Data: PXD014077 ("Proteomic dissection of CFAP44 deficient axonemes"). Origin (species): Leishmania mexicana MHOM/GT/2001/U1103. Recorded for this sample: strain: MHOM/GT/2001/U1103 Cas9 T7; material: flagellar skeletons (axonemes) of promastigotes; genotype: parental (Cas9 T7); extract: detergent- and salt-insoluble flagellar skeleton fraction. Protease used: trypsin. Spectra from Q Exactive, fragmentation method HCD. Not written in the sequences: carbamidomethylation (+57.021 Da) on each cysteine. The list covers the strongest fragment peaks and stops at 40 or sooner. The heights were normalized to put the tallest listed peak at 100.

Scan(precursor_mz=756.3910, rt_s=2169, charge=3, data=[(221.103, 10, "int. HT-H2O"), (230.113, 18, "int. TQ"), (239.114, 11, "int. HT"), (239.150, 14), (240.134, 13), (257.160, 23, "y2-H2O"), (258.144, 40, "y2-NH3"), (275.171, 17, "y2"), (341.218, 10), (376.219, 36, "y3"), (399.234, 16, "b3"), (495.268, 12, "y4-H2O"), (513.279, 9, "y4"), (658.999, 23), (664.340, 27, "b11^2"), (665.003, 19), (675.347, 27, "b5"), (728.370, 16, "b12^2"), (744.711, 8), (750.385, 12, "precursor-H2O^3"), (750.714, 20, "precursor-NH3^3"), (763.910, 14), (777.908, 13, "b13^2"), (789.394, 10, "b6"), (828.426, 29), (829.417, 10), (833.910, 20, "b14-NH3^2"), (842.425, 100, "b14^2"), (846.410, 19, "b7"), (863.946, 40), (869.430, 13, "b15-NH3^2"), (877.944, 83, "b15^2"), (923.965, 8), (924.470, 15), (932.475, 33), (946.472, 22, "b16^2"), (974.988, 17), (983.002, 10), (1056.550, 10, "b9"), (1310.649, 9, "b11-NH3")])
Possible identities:
1. RLEFENGPLRDQVEAHTQK (99%)
Bond coverage: 12 of 18; From protein: Letm1 RBD domain-containing protein (LMXM_21_1555, E9AVE2); Location: 355-373; Taxon: Leishmania mexicana; Observed mass: 2266.151 Da; Order not shown by the fragments: R1-E3, F4-E5, P8-L9, R10-D11, Q18-K19